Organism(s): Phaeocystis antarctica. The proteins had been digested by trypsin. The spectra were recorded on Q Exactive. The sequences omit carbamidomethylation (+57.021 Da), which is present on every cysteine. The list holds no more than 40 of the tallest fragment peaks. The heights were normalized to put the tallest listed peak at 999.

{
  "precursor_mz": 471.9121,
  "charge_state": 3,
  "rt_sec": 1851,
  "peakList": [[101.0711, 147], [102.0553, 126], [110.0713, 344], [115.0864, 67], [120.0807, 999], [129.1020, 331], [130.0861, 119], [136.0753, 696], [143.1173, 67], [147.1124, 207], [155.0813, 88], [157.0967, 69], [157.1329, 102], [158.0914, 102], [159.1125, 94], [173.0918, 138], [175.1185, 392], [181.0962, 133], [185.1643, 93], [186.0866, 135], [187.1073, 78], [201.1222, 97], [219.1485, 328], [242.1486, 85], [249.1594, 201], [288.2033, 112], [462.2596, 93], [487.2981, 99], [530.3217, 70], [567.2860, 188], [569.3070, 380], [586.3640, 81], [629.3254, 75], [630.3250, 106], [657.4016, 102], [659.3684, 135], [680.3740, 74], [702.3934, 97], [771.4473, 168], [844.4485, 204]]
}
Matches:
1. FVSN(+0.98)GHNAVALQR | 80%
2. something else | 20%
Observed mass: 1412.714 Da
Peak assignments: 101.0711 is immonium Q | 110.0713 is immonium H | 120.0807 is immonium F | 158.0914 is y1-NH3 | 175.1185 is y1 | 219.1485 is a2 | 242.1486 is internal-AVA | 487.2981 is y4 | 586.3640 is y5 | 657.4016 is y6 | 771.4473 is y7